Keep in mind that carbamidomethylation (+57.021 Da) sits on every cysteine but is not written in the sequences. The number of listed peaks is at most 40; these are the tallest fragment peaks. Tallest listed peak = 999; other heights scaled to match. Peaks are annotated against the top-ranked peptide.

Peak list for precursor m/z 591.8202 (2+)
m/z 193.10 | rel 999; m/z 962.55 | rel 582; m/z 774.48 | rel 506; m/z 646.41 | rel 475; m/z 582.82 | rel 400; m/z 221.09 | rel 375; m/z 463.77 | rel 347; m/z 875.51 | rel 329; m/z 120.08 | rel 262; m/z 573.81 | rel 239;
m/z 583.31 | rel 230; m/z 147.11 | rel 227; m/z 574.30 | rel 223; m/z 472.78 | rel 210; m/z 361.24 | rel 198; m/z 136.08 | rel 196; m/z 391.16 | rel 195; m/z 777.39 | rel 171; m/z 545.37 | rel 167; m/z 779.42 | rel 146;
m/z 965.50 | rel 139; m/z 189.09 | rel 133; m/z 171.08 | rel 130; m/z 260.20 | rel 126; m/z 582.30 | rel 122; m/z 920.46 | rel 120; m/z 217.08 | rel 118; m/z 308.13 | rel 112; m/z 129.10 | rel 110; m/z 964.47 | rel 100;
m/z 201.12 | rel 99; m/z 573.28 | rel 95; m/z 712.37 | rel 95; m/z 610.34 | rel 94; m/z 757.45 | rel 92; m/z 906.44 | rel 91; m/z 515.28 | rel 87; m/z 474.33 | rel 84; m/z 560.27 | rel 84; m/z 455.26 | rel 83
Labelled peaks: 147.11: y1+, 260.20: y2+, 361.24: y3+, 474.33: y4+, 545.37: y5+, 646.41: y6+, 774.48: y7+, 875.51: y8+, 962.55: y9+, 221.09: b2+, 308.13: b3+, 129.10: y1-H2O+, 757.45: y7-NH3+, 472.78: y9-H2O++, 391.16: b4-H2O+, 193.10: a2+, 582.82: prec-H2O++, 583.31: prec-NH3++, 171.08: int. ST-H2O, 189.09: int. ST, 136.08: imm(Y)
Peptide: GYSTQTALTLK (99%)
Elemental formula: C52H87N13O18
Theoretical neutral mass: 1181.6292 Da
Bond coverage: 9 of 10
Observed mass: 1181.626 Da
Residues whose order the peaks leave open: G1-Y2

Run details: The sample: run type: standard. The spectra were recorded with HCD fragmentation. Origin: chemical peptide synthesis.